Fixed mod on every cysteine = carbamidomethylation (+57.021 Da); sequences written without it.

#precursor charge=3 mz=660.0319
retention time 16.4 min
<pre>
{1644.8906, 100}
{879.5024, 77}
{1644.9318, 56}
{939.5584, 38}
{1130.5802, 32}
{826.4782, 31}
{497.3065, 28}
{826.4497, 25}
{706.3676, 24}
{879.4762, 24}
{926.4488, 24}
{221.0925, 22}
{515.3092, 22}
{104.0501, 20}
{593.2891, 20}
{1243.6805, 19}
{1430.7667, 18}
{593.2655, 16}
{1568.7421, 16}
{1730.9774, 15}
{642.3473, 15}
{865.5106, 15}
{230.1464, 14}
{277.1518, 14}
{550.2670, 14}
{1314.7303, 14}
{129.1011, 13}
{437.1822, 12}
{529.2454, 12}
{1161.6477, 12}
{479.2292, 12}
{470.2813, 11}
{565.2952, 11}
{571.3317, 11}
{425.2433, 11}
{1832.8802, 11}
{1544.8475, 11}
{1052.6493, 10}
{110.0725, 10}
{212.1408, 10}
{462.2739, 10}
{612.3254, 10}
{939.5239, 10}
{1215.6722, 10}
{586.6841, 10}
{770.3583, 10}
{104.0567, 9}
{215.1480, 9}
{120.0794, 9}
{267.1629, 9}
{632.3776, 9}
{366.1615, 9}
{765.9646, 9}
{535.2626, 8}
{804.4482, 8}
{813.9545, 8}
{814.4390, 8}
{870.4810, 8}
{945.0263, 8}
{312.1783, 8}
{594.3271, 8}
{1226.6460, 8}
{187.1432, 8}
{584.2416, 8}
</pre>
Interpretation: TLTKAPVDLLGVAHNNLMA 90%
Modifications: none; Bonds covered: 8 of 18; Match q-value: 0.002; Source protein: Complement C4-A (C4A, P0C0L4); Taxon: Homo sapiens; Measured neutral mass: 1977.074 Da; Order not fixed by the main ion series: T1-A5, P6-D8, G11-V12, A13-N16
Fragment ions:
104.0501	M immonium
110.0725	H immonium
187.1432	a2
221.0925	y2
425.2433	int PVDL
470.2813	b9^2
497.3065	b5-18
515.3092	b5
770.3583	y7
813.9545	b16-18^2
814.4390	b16-17^2
826.4782	b8
870.4810	b17-18^2
879.5024	b17^2
926.4488	y9
939.5584	b9
945.0263	b18^2
1052.6493	b10
1644.8906	b16

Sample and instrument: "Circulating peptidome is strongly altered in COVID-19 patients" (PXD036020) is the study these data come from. The sample analysed here came from Homo sapiens. Peptides analyzed as is, no protease digest. Instrument = Q Exactive Plus.